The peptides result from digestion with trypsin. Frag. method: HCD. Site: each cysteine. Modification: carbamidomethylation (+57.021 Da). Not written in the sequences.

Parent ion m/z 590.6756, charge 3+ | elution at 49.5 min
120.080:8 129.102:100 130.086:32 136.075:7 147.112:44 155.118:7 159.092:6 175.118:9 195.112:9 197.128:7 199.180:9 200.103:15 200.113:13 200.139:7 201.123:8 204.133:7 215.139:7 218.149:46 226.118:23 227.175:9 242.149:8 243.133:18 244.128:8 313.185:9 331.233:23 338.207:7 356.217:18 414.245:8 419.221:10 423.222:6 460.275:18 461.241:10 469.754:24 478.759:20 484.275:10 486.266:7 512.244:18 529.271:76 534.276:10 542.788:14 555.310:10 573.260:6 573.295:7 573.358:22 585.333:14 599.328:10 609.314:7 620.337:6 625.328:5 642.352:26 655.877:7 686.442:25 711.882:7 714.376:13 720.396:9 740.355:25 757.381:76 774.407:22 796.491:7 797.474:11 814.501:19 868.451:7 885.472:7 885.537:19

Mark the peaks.
147.112 y1 +K; 218.149 y2 +A; 331.233 y3 +I; 460.275 y4 +E; 573.358 y5 +L; 686.442 y6 +L; 814.501 y7 +Q; 885.537 y8 +A; 200.113 b1 +(+43.01)-R; 414.245 b3 +LT; 529.271 b4 +D; 642.352 b5 +L; 757.381 b6 +D; 885.472 b7 +K; 478.759 b8++ +A; 542.788 b9++ +Q; 599.328 b10++ +L; 655.877 b11++ +L; 720.396 b12++ +E; 129.102 y1-H2O; 130.086 y1-NH3; 200.139 y2-H2O; 201.123 y2-NH3; 796.491 y7-H2O; 797.474 y7-NH3; 512.244 b4-NH3; 625.328 b5-NH3; 740.355 b6-NH3; 868.451 b7-NH3; 469.754 b8-H2O++; 534.276 b9-NH3++; 711.882 b12-NH3++; 197.128 internal-LT-H2O; 199.180 internal-LL-CO; 200.103 internal-AQ; 215.139 internal-LT; 227.175 internal-LL; 242.149 internal-QL; 243.133 internal-LE; 244.128 internal-DK; 313.185 internal-AQL; 338.207 internal-LLE-H2O; 356.217 internal-LLE; 484.275 internal-QLLE

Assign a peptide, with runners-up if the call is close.
(+43.01)-RLTDLDKAQLLEIAK
Assignment confidence: 0.99

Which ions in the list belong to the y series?
y1, y2, y3, y4, y5, y6, y7 and y8.